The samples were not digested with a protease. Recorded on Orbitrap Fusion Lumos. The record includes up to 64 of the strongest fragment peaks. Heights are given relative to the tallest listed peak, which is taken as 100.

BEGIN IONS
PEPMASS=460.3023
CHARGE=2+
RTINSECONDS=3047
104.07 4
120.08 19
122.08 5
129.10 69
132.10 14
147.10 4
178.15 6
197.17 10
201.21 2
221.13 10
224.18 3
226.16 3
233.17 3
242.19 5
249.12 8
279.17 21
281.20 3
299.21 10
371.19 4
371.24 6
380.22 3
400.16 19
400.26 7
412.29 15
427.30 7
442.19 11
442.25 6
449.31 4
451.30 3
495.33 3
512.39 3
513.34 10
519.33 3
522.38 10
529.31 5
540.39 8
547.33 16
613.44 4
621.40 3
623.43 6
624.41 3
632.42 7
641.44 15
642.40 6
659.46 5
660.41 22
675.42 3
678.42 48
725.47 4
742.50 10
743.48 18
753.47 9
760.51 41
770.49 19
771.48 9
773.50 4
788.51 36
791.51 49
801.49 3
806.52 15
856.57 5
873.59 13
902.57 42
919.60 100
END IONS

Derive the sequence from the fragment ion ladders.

The precursor has m/z 460.3023 and charge 2+, which gives a neutral mass of 918.590 Da.

y series | from C-terminus | start H2O + H+ (19.018):
y1 132.10: +113.08 = L/I
y2 279.17: +147.07 = F
y3 380.22: +101.05 = T
y5 621.40: +241.18 = a gap that could be K + L/I
y6 678.42: +57.02 = G
y7 791.51: +113.09 = L/I
Whole peptide (MH+) minus the last y ion: 128.09 = K

Reading from the N-terminal end, the b series starts at a proton (1.007):
b2 242.19: +241.18 = a gap that could be K + L/I
b3 299.21: +57.02 = G
b4 427.30: +128.09 = K
b5 540.39: +113.09 = L/I
b6 641.44: +101.05 = T
b7 788.51: +147.07 = F
Subtracting water and the last b ion from MH+: 113.08 = L/I

The peptide comes out as KLGKITFI, calculated mass 918.590 Da. Telling L from I takes more than these masses.

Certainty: 99%
Peak labels: immonium F 120.08, y1 132.10, b2-H2O 224.18, b2 242.19, y2 279.17, b3-H2O 281.20, b3 299.21, y3 380.22, int(GKIT) 400.26, int(LGKI) 412.29, b4 427.30, prec-H2O 2+ 451.30, a5 512.39, b5-H2O 522.38, b5 540.39, a6 613.44, y5 621.40, b6-H2O 623.43, b6-NH3 624.41, b6 641.44, y6-H2O 660.41, y6 678.42, a7 760.51, b7-H2O 770.49, b7-NH3 771.48, y7-H2O 773.50, b7 788.51, y7 791.51, prec 919.60